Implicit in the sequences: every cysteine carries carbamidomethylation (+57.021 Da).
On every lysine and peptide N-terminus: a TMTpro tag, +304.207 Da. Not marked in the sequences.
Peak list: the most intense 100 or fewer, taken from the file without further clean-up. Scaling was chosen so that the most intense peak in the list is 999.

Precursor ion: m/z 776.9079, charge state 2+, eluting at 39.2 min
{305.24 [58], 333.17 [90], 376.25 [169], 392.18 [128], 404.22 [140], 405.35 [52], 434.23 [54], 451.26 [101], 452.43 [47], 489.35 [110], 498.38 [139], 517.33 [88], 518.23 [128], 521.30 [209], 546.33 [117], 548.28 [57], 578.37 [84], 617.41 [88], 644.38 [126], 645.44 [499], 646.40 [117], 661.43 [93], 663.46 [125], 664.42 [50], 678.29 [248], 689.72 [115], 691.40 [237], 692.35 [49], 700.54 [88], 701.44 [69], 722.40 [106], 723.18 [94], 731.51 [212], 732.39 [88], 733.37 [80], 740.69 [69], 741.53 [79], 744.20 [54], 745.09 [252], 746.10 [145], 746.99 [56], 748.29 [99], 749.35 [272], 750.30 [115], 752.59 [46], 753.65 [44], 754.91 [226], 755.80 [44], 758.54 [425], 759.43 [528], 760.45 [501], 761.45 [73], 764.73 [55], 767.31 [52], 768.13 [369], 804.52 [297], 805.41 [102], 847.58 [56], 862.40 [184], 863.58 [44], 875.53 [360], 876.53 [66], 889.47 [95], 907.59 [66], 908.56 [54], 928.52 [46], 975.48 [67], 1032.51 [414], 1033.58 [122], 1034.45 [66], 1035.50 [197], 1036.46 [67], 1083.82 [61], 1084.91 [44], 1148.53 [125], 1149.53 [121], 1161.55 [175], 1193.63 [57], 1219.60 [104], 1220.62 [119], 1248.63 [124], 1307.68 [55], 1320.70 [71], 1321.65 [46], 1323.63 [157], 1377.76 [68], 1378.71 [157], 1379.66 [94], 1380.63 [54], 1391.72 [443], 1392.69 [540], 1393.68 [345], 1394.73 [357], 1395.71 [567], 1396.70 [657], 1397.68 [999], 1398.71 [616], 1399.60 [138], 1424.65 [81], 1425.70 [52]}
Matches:
#1 SEGLLACGTNAR [99%]
Calculated mass: 1551.8000 Da; Share of listed intensity explained: 27%; Bond coverage: 10 of 11; From protein: Semaphorin-7A (SEMA7A, O75326); Location: 137-148; Neutral mass: 1551.801 Da
What each peak is: 392.18 = b1, 518.23 = y5, 521.30 = b2, 578.37 = b3, 663.46 = a4, 678.29 = y6, 691.40 = b4, 692.35 = b4 iso1, 749.35 = y7, 750.30 = y7 iso1, 768.13 = p-H2O++, 804.52 = b5, 805.41 = b5 iso1, 847.58 = a6, 862.40 = y8, 863.58 = y8 iso1, 875.53 = b6, 876.53 = b6 iso1, 975.48 = y9, 1032.51 = y10, 1033.58 = y10 iso1, 1035.50 = b7, 1036.46 = b7 iso1, 1161.55 = y11, 1193.63 = b9, 1307.68 = b10, 1378.71 = b11, 1379.66 = b11 iso1

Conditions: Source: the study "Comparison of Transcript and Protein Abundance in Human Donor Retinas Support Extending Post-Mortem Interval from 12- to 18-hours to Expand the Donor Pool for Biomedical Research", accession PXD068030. Biological source: Homo sapiens. Sample conditions: material: retina (macular punch inferior to fovea); mixed in multiplex: post-mortem interval 12 h and 18 h, 7 donors; fraction: high pH fraction 21% acetonitrile. The digestion used trypsin. Instrument: Orbitrap Eclipse, CID. Fragment masses are of low resolution, good to about 0.5 m/z.